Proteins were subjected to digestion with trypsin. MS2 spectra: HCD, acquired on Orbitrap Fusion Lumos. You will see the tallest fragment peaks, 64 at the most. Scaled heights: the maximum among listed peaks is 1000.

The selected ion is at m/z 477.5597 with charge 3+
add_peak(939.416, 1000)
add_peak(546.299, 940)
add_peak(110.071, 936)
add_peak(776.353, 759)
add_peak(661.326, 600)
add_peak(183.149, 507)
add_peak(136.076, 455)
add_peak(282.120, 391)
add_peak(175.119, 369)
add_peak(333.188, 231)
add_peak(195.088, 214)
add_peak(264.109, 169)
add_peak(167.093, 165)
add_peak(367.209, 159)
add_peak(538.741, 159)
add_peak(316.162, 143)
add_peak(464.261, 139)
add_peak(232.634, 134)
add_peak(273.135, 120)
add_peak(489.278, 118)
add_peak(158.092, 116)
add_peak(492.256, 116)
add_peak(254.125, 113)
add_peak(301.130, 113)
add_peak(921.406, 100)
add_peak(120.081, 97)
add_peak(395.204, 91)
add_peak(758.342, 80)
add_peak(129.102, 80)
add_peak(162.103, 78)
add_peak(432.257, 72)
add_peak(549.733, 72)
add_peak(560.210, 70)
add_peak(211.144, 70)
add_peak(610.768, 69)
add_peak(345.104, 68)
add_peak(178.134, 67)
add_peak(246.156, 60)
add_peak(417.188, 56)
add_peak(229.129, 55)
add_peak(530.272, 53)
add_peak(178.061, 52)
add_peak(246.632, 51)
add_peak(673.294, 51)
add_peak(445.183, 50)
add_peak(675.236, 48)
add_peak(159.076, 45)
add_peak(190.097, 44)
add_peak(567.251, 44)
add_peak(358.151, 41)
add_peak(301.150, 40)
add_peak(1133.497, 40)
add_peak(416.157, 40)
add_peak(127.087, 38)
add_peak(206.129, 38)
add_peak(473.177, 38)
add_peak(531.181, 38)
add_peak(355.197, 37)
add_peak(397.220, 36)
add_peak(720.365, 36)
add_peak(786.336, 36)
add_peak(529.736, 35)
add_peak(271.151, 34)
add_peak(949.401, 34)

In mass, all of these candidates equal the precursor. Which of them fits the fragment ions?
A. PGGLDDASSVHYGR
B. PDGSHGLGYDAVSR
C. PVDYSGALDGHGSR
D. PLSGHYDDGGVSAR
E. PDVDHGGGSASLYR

D

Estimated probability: 0.99
Identified fragments: y9 = 939.416, y6 = 546.299, imm. H = 110.071, y8 = 776.353, y7 = 661.326, a2 = 183.149, imm. Y = 136.076, int SGH = 282.120, y1 = 175.119, y3 = 333.188, int GH = 195.088, int SGH-H2O = 264.109, int GH-CO = 167.093, y10(2+) = 538.741, y3-NH3 = 316.162, a5 = 464.261, int HY-CO = 273.135, y5 = 489.278, y1-NH3 = 158.092, b5 = 492.256, int HY = 301.130, y9-H2O = 921.406, int LSGH = 395.204, y8-H2O = 758.342, y4 = 432.257, b2 = 211.144, y12(2+) = 610.768, int DDGG = 345.104, y2 = 246.156, y2-NH3 = 229.129, b5(2+) = 246.632, int SGHY = 445.183, int SA = 159.076, y11(2+) = 567.251, int GHY = 358.151, int GGVS = 301.150, y11 = 1133.497, int HYD = 416.157, int GHYD = 473.177, int HYDD = 531.181, b4 = 355.197, y10-H2O(2+) = 529.736